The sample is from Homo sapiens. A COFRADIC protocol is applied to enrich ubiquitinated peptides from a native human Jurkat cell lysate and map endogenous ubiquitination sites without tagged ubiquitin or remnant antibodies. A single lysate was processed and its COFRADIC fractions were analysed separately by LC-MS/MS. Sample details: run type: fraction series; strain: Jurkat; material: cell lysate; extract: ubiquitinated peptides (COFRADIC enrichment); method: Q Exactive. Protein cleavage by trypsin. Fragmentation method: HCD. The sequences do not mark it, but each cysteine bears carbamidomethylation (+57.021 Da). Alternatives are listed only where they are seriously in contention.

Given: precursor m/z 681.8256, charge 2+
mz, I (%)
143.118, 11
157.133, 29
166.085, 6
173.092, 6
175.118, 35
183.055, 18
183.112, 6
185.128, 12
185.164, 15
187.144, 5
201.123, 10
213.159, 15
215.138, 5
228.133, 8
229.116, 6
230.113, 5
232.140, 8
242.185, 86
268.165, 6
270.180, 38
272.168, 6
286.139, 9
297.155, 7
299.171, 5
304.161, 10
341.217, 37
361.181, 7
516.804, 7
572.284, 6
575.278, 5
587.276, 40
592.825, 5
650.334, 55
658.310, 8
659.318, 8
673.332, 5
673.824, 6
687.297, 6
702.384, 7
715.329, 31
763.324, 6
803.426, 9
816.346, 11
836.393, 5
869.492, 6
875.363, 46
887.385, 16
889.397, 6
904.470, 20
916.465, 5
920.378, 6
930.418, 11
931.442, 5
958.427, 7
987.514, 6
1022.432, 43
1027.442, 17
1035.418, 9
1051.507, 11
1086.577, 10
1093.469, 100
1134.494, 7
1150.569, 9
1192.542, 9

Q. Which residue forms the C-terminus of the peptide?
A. R, that is, arginine.

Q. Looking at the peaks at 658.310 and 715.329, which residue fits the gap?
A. Spacing 57.019 -> glycine (G), residue mass 57.021.

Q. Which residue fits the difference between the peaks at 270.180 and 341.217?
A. Delta = 71.037; match: alanine (A) (residue mass 71.037).

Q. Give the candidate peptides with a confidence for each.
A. (ac)-KVAFCGAPEEGR [90%]; K(ac)VAFCGAPEEGR [5%]
Same sequence; the site is what is uncertain.

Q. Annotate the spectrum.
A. 143.118 (a1+); 175.118 (y1+); 232.140 (y2+); 242.185 (a2+); 270.180 (b2+); 341.217 (b3+); 361.181 (y3+); 587.276 (y5+); 658.310 (y6+); 715.329 (y7+); 875.363 (y8+); 1022.432 (y9+); 1093.469 (y10+); 1192.542 (y11+)

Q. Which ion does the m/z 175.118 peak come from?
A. m/z 175.118 = y1+; the last residue (R), charge 1+.

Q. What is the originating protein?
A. Aldehyde dehydrogenase family 16 member A1 (ALDH16A1, Q8IZ83), residues 245 to 256.

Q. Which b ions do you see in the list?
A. b2 and b3.

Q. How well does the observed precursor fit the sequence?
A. Calculation gives m/z 681.8272, hence an error of -2.3 ppm.